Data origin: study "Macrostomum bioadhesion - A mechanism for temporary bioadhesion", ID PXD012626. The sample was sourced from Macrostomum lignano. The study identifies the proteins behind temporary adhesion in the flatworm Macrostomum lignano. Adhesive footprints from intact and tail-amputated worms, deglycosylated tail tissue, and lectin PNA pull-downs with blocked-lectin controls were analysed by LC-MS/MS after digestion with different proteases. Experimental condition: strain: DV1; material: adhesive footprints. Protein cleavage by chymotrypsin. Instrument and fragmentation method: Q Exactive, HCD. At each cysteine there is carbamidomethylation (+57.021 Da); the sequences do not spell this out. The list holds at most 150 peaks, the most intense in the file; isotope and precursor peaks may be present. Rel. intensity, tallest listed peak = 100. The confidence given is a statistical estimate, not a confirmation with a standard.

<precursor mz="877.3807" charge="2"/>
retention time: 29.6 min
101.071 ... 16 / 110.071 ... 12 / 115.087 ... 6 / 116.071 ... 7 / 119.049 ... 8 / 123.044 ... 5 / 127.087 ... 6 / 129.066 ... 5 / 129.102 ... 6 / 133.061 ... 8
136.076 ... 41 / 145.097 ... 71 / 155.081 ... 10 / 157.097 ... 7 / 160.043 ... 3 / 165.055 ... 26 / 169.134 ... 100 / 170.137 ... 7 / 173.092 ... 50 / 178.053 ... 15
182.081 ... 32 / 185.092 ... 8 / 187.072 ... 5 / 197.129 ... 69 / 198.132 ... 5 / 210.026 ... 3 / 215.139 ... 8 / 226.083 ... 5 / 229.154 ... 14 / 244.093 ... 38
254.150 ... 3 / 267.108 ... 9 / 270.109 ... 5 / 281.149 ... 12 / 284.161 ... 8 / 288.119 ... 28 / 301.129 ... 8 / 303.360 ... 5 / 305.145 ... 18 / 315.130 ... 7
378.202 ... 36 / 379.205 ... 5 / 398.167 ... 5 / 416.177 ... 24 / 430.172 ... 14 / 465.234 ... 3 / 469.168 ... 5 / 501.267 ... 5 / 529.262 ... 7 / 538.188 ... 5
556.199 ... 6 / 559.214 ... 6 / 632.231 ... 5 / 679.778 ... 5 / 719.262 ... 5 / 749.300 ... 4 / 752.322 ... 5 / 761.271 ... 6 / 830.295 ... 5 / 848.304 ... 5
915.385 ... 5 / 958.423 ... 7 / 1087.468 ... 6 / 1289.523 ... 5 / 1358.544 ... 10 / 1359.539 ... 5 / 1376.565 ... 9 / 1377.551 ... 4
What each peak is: Q immonium at 101.071, H immonium at 110.071, Y immonium at 136.076, a2+ at 145.097, b2-H2O+ at 155.081, internal SP-CO at 157.097, internal PV-CO at 169.134, internal PV-CO isotope at 170.137, b2+ at 173.092, y1+ at 182.081, internal SP at 185.092, internal AD at 187.072, internal PV at 197.129, internal PV isotope at 198.132, internal DQ at 244.093, internal HE at 267.108, b3-H2O+ at 270.109, y2+ at 281.149, internal SPV at 284.161, b3+ at 288.119, internal YH at 301.129, internal ADQ at 315.130, y3+ at 378.202, y3+ isotope at 379.205, b4-H2O+ at 398.167, b4+ at 416.177, internal EYH at 430.172, y4+ at 465.234, internal HESD at 469.168, a5+ at 501.267, b5+ at 529.262, internal EYHE at 559.214, b12-H2O++ at 679.778, y8-H2O+ at 915.385, b8+ at 958.423, b9+ at 1087.468, b11+ at 1289.523, b12-H2O+ at 1358.544, b12-H2O+ isotope at 1359.539, b12+ at 1376.565
Suggested sequence: TADQIEYHESDSPVY
Confidence: confident, 99%
Also possible: none found
Modifications: none
Chemical formula: C76H108N18O30
Theoretical neutral mass: 1752.7479 Da
Mass error: -0.6 ppm
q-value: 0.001
Order not shown by the fragments: T1-A2, E6-H8, S10-D11